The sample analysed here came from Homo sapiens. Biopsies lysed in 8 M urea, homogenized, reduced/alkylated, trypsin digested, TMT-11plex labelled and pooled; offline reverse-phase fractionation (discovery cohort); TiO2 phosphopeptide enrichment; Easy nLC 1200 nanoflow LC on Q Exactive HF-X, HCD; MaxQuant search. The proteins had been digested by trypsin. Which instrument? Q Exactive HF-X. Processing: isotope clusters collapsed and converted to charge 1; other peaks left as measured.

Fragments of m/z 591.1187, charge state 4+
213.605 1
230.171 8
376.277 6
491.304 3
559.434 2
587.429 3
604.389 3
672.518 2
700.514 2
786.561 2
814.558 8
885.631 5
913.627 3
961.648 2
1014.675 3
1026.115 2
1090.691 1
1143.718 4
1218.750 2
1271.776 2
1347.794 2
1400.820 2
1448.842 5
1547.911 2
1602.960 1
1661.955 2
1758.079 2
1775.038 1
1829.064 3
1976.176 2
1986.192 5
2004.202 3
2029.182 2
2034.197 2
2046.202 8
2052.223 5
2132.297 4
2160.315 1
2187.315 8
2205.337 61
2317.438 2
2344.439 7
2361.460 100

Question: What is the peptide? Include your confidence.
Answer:
1) (tmt)-K(tmt)LNVTEQEK(tmt)IDK(tmt), probability 99%

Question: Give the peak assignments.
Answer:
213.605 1 n/a
230.171 8 tag ion
376.277 6 y1
491.304 3 y2
559.434 2 a1
587.429 3 b1
604.389 3 y3
672.518 2 a2
700.514 2 b2
786.561 2 a3
814.558 8 b3
885.631 5 a4
913.627 3 b4
961.648 2 y4
1014.675 3 b5
1026.115 2 n/a
1090.691 1 y5
1143.718 4 b6
1218.750 2 y6
1271.776 2 b7
1347.794 2 y7
1400.820 2 b8
1448.842 5 y8
1547.911 2 y9
1602.960 1 n/a
1661.955 2 y10
1758.079 2 b9
1775.038 1 y11
1829.064 3 n/a
1976.176 2 n/a
1986.192 5 b11
2004.202 3 n/a
2029.182 2 n/a
2034.197 2 n/a
2046.202 8 n/a
2052.223 5 n/a
2132.297 4 n/a
2160.315 1 n/a
2187.315 8 n/a
2205.337 61 n/a
2317.438 2 n/a
2344.439 7 n/a
2361.460 100 p

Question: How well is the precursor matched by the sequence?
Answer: m/z (calc) = 591.1185; error = +0.3 ppm.

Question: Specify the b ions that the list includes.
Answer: b1, b2, b3, b4, b5, b6, b7, b8, b9 and b11.

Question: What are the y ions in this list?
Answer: y1, y2, y3, y4, y5, y6, y7, y8, y9, y10 and y11.